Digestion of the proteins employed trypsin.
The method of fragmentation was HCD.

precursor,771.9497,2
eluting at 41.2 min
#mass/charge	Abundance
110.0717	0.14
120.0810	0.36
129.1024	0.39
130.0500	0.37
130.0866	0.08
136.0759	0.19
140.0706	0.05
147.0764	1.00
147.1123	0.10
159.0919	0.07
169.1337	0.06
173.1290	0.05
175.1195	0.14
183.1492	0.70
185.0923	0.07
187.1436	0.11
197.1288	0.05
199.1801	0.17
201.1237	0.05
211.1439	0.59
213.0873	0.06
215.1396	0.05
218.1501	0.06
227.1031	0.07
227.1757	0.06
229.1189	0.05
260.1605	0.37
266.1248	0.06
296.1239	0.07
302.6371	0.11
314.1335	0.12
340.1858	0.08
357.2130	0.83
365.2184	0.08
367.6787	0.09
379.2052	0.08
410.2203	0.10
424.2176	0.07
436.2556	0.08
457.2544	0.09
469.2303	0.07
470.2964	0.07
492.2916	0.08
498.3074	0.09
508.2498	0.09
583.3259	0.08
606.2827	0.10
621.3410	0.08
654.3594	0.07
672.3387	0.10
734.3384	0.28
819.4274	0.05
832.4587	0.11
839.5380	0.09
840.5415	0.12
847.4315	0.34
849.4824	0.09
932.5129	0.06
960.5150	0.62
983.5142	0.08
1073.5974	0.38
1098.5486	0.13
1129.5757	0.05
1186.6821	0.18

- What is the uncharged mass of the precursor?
  Take the m/z, subtract 1.00728, multiply what remains by 2, and you get 1541.885 Da.

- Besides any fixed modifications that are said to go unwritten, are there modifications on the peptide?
  No, none to report.

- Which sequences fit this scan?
  LLPELEHQIIPLQ (99%)

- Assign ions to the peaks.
  imm(H) at 110.0717, y1-NH3 at 130.0500, y1 at 147.0764, int LP-CO at 183.1492, a2 at 199.1801, int LP at 211.1439, int PE at 227.1031, b2 at 227.1757, y2 at 260.1605, int HQ at 266.1248, y3-NH3 at 340.1858, y3 at 357.2130, int PELE at 469.2303, y4 at 470.2964, int HQII at 492.2916, int LEHQ at 508.2498, b7 at 832.4587, b8 at 960.5150, b9 at 1073.5974, b10 at 1186.6821

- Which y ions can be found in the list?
  y1, y2, y3 and y4.